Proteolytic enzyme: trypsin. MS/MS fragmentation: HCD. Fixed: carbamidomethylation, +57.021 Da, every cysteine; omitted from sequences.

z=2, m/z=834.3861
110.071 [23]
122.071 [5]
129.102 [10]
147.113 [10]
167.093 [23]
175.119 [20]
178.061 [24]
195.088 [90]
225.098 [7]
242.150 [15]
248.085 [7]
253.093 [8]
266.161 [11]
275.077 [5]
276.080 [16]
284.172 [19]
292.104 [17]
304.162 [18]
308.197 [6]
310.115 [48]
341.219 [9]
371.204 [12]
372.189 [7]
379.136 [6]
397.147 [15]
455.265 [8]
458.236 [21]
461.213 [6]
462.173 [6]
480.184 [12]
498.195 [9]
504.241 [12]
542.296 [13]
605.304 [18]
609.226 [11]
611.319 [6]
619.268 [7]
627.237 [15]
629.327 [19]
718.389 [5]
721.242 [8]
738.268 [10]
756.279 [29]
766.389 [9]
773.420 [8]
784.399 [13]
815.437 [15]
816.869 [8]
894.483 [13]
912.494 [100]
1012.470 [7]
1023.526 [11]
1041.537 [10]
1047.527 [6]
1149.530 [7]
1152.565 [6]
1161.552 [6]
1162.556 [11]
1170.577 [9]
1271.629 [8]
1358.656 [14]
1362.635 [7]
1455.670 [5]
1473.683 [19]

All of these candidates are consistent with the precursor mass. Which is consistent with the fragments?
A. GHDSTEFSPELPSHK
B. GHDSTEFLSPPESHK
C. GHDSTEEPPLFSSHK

It is C, GHDSTEEPPLFSSHK. b and y ions matched to peaks: 14 for A, 14 for B and 19 for C.

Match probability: 0.99
What each peak is:
m/z 147.113: y1
m/z 284.172: y2
m/z 371.204: y3
m/z 458.236: y4
m/z 605.304: y5
m/z 718.389: y6
m/z 815.437: y7
m/z 912.494: y8
m/z 1041.537: y9
m/z 1170.577: y10
m/z 1271.629: y11
m/z 1358.656: y12
m/z 1473.683: y13
m/z 195.088: b2
m/z 310.115: b3
m/z 397.147: b4
m/z 498.195: b5
m/z 627.237: b6
m/z 756.279: b7
m/z 129.102: y1-H2O
m/z 266.161: y2-H2O
m/z 894.483: y8-H2O
m/z 1023.526: y9-H2O
m/z 1152.565: y10-H2O
m/z 1455.670: y13-H2O
m/z 292.104: b3-H2O
m/z 379.136: b4-H2O
m/z 480.184: b5-H2O
m/z 609.226: b6-H2O
m/z 738.268: b7-H2O
m/z 167.093: a2
m/z 225.098: int(SH)
m/z 253.093: int(HD)
m/z 308.197: int(PPL)
m/z 455.265: int(PPLF)
m/z 542.296: int(PPLFS)
m/z 629.327: int(PPLFSS)
m/z 110.071: imm. H